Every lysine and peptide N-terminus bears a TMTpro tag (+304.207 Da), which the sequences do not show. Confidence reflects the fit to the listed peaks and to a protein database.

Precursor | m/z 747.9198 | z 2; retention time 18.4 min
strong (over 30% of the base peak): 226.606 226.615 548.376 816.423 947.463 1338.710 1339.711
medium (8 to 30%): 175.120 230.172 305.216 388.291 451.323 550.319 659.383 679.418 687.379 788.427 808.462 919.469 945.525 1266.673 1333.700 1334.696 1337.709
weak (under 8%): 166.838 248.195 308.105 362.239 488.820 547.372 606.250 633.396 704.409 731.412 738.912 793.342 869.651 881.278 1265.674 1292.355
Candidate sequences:
- GTSHEMPK 99%
Modifications: only the fixed ones
Theoretical neutral mass: 1493.8157 Da
Error: +6.2 ppm
Bond coverage: 6 of 7
Residues the ladder does not order: T2-S3
Fragment assignments:
305.216  tag ion
362.239  b1
451.323  y1
548.376  y2
550.319  b3
659.383  a4
679.418  y3
687.379  b4
738.912  prec-H2O++
788.427  a5
808.462  y4
816.423  b5
919.469  a6
945.525  y5
947.463  b6

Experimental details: Organism(s): Mus musculus. Recorded for this sample: run type: fraction series; material: neocortex; fraction: basic pH fraction 64. Proteolytic enzyme: trypsin. The measurements used Orbitrap Exploris 480 as the mass spectrometer and HCD for fragmentation.